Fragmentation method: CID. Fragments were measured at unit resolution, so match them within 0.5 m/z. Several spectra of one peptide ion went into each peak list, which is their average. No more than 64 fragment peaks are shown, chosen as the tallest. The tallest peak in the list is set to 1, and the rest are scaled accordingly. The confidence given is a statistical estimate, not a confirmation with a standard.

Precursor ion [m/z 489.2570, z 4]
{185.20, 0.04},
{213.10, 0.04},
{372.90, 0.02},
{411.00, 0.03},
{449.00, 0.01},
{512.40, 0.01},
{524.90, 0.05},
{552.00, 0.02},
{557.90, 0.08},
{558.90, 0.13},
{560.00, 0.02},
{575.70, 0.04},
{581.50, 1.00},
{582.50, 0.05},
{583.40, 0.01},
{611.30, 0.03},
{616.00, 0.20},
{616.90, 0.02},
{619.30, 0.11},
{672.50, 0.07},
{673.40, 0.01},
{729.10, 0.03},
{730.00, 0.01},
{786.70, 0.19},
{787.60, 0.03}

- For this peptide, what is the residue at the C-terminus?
  Lysine (K)

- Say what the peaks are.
  y9^2+ at 558.90 | y10^2+ +N at 616.00 | y11^2+ +L at 672.50 | y12^2+ +L at 729.10 | y13^2+ +D at 786.70 | y13^3+ at 524.90 | y14^3+ +V at 557.90 | y15^3+ +A at 581.50 | y16^3+ +L at 619.30 | b2 +VL at 213.10 | b6 at 611.30 | a2 at 185.20

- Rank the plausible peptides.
  VLAVDLLNPSHESEM[Oxidation]RK [99%]

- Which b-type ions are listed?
  b2 and b6.

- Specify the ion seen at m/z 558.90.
  Peak at m/z 558.90, assigned y9^2+: the last 9 residues (PSHESEMRK), charge 2+.